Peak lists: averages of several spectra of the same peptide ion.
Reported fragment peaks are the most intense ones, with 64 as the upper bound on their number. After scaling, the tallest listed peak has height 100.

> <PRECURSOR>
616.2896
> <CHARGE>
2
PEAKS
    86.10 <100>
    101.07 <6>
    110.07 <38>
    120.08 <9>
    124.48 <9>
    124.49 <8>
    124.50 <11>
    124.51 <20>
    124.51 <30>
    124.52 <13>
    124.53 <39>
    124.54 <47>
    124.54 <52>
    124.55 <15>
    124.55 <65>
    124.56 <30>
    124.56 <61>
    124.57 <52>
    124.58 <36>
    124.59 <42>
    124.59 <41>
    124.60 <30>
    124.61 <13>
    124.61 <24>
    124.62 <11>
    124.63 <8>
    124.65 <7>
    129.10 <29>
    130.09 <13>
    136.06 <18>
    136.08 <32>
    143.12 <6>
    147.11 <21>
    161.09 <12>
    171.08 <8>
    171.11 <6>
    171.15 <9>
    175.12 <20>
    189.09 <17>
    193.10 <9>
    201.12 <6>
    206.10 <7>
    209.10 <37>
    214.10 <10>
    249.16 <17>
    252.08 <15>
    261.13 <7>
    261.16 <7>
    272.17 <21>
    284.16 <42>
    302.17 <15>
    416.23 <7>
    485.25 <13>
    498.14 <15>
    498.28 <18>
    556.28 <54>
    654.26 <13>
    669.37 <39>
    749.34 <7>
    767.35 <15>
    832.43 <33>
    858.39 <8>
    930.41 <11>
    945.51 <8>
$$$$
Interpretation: TSLYLAS[Phospho]GSPR
Match confidence: more likely than not
Runners-up: TSLYLASGS[Phospho]PR - less likely
What each peak is for the leading candidate: 86.10 is L/I immonium, 136.08 is Y immonium, 161.09 is a2, 171.08 is b2-H2O, 175.12 is y1, 189.09 is b2, 272.17 is y2, 284.16 is b3-H2O, 302.17 is b3, 416.23 is y4, 485.25 is y5-H3PO4, 556.28 is y6-H3PO4, 654.26 is y6, 669.37 is y7-H3PO4, 749.34 is y7-H2O, 767.35 is y7, 832.43 is y8-H3PO4, 930.41 is y8, 945.51 is y9-H3PO4

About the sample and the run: Taxonomy: Escherichia coli. The spectra were recorded with HCD fragmentation.